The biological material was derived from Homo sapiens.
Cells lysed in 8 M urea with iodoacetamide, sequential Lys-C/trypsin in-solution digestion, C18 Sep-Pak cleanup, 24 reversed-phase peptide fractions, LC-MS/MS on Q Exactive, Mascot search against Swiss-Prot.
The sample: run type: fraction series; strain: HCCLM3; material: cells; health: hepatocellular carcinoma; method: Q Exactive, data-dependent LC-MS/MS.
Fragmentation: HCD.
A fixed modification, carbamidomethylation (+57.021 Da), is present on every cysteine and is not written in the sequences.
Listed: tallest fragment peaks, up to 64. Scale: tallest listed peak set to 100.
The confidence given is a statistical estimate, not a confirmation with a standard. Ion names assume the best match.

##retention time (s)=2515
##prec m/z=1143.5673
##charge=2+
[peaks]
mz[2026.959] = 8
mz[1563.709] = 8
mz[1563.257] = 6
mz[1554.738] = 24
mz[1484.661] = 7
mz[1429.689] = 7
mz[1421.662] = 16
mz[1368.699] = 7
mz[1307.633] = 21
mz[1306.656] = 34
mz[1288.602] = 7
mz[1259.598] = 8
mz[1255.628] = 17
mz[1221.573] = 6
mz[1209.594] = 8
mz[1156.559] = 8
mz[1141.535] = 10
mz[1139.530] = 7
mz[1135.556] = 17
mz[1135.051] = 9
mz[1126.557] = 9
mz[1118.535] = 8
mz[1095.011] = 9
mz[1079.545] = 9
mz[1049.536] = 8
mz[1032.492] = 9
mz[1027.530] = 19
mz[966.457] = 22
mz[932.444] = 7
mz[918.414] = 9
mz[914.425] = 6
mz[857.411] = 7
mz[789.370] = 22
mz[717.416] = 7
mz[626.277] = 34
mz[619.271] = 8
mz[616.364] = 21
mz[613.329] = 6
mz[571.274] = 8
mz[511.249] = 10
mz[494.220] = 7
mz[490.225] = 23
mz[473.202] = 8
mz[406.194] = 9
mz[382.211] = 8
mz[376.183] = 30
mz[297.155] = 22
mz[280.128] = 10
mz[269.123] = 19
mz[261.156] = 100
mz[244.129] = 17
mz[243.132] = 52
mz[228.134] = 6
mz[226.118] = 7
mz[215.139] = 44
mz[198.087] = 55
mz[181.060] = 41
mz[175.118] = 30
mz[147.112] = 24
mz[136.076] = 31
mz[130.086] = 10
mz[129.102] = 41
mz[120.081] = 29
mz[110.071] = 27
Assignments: y1 147.112, y2 261.156, y3 376.183, y4 490.225, y5 619.271, y7 789.370, y8 918.414, y11 1259.598, y13 1429.689, b2 243.132, b3 406.194, b7 857.411, b8 914.425, b9 1027.530, b10 1156.559, b11 1255.628, b12 1368.699, y1-H2O 129.102, y1-NH3 130.086, y2-NH3 244.129, y4-NH3 473.202, y17-NH3²⁺ 932.444, y18-NH3 2026.959, b10-NH3 1139.530, a2 215.139, precursor-NH3²⁺ 1135.051, imm(H) 110.071, imm(Y) 136.076, precursor-NH3²⁺ 13C 1135.556
Ranking: {"ELYLSHNGIEVIEGLENN[+0.9840]NK": "fairly high, 95%"}
Mods: deamidation on N18; Elemental formula: C99H156N26O36; Theoretical neutral mass: 2285.1176 Da; Intensity explained: 52%; Bonds covered: 14 of 19; Protein: Protein phosphatase 1 regulatory subunit 7 (PPP1R7, Q15435); Position in protein: 256-275; Measured neutral mass: 2285.120 Da